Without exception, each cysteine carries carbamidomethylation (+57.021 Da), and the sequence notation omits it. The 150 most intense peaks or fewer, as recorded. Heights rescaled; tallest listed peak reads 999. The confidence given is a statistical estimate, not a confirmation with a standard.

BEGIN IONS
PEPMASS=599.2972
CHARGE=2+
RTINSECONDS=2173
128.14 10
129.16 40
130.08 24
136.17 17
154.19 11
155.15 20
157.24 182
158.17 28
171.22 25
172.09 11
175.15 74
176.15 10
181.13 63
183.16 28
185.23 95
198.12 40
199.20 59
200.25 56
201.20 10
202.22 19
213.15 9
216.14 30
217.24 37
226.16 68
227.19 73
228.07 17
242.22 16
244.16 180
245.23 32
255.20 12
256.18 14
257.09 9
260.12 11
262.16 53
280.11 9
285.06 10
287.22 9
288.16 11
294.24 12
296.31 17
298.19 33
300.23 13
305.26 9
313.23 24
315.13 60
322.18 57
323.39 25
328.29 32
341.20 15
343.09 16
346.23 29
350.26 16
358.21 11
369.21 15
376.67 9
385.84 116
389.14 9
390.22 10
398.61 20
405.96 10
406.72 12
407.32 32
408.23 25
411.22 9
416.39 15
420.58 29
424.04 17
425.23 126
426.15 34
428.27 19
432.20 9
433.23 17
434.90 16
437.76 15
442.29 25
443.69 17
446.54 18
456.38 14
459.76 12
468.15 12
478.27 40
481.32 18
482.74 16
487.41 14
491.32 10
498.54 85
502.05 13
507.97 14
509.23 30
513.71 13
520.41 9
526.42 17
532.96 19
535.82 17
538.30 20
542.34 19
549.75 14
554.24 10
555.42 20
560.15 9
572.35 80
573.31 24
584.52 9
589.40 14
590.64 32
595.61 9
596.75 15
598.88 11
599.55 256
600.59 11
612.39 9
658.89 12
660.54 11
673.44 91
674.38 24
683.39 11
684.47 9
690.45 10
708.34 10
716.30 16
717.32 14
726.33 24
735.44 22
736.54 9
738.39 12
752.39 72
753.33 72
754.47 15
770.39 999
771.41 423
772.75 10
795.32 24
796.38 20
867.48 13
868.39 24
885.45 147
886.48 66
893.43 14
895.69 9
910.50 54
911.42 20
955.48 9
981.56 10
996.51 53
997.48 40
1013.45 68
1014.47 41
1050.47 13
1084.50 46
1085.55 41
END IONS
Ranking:
1. LAQDPTFYSR [almost certain, 99%]
Mods: none; Calculated mass: 1196.5826 Da; Mass error: -2.3 ppm; Matched intensity: 54%; Cleavages seen: 9 of 9; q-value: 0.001; Neutral mass: 1196.580 Da
Labelled peaks:
ion	m/z
y6+	770.39
y6+ isotope	771.41
a2+ or y1-H2O+	157.24
y2-H2O+	244.16
y7+	885.45
y3+	425.23
y6++	385.84
b2+	185.23
y5+	673.44
y8-H2O++	498.54
y4+	572.35
y1+	175.15
y6-H2O+	752.39
y8+	1013.45
y7+ isotope	886.48
y2+	262.16
y8-NH3+	996.51
y9+	1084.50
y8+ isotope	1014.47
y8-NH3+ isotope	997.48
y3+ isotope	426.15
y3-H2O+	407.32
y4+ isotope	573.31
y7-NH3+	868.39
y5+ isotope	674.38
b3+	313.23

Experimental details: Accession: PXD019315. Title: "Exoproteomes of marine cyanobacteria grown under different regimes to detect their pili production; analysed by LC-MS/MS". Sample origin: Synechococcus sp. Sample details: strain: WH7803; genotype: wild type; medium: ASW medium. The digesting enzyme was trypsin. Instrument = Orbitrap Fusion; fragmentation = HCD. MS2 resolution: low (0.5 m/z tolerance).